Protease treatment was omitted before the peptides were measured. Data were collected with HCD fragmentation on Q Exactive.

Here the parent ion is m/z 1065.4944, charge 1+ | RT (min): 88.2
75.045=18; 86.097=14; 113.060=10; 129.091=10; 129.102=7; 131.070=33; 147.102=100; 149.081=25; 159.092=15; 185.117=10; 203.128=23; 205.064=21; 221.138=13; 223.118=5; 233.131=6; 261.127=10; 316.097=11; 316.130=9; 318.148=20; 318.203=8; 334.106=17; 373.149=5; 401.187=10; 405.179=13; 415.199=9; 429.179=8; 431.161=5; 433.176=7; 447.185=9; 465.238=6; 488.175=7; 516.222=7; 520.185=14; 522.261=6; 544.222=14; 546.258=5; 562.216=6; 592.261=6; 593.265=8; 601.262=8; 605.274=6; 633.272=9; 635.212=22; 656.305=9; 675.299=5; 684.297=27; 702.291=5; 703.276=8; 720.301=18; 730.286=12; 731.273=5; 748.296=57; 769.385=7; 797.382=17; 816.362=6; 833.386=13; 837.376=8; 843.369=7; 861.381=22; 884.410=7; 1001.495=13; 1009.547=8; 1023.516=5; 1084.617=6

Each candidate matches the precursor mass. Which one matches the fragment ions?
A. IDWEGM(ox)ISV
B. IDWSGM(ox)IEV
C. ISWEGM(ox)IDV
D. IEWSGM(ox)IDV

The answer is A. The counts of b and y ions that match are 8 for A, 2 for B, 2 for C and 2 for D.

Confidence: 99%
Peaks accounted for:
- y3, 318.203
- y4, 465.238
- y5, 522.261
- y7, 837.376
- b3, 415.199
- b5, 601.262
- b6, 748.296
- b7, 861.381
- b6-64, 684.297
- b6-18, 730.286
- b7-64, 797.382
- b7-18, 843.369
- b8-64, 884.410
- a6, 720.301
- a7, 833.386
- precursor-64, 1001.495
- internal EGM(ox)-18, 316.097
- internal GM(ox)I, 318.148
- internal EGM(ox), 334.106
- internal WEG, 373.149
- internal GM(ox)IS, 405.179
- internal DWEG, 488.175
- internal WEGM(ox), 520.185
- L/I immonium, 86.097
- W immonium, 159.092